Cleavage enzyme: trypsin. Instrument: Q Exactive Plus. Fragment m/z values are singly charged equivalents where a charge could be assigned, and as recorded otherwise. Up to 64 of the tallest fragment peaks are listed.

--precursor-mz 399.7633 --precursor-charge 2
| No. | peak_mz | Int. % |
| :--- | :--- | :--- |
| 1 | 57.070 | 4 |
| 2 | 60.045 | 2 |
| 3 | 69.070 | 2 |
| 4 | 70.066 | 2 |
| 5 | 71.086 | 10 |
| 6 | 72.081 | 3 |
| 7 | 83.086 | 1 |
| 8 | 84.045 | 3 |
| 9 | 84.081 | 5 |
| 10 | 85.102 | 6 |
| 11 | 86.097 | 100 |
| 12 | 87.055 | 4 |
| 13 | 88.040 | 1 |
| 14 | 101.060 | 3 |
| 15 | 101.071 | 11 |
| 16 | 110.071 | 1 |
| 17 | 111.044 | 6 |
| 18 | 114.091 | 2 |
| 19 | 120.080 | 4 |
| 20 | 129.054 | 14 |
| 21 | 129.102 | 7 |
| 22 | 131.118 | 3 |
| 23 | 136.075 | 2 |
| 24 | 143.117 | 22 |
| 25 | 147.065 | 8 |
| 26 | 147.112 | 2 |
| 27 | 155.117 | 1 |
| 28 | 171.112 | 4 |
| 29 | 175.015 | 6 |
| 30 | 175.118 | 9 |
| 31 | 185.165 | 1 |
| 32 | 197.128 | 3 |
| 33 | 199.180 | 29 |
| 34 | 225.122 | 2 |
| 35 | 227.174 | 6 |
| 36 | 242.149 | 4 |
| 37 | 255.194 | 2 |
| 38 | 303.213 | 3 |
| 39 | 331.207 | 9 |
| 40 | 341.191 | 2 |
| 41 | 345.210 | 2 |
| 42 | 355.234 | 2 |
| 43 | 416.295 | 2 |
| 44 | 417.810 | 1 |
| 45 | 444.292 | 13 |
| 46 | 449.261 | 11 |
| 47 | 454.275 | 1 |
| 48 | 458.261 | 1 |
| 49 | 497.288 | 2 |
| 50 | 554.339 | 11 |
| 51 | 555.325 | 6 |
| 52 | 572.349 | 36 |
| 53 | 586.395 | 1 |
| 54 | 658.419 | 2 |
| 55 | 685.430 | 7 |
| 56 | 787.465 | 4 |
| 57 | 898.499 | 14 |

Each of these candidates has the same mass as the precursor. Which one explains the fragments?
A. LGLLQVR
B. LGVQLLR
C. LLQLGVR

C, which is LLQLGVR. The number of matched b and y ions is 3 for A, 3 for B and 7 for C.

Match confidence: 99%
Annotation:
y(1) 175.118
y(3) 331.207
y(4) 444.292
y(5) 572.349
y(6) 685.430
b(2) 227.174
b(3) 355.234
y(5)-NH3 555.325
a(2) 199.180
int(LG-CO) 143.117
int(LG) 171.112
int(LQ) 242.149
imm V 72.081
imm Q-NH3 84.045
imm L/I 86.097
imm Q 101.071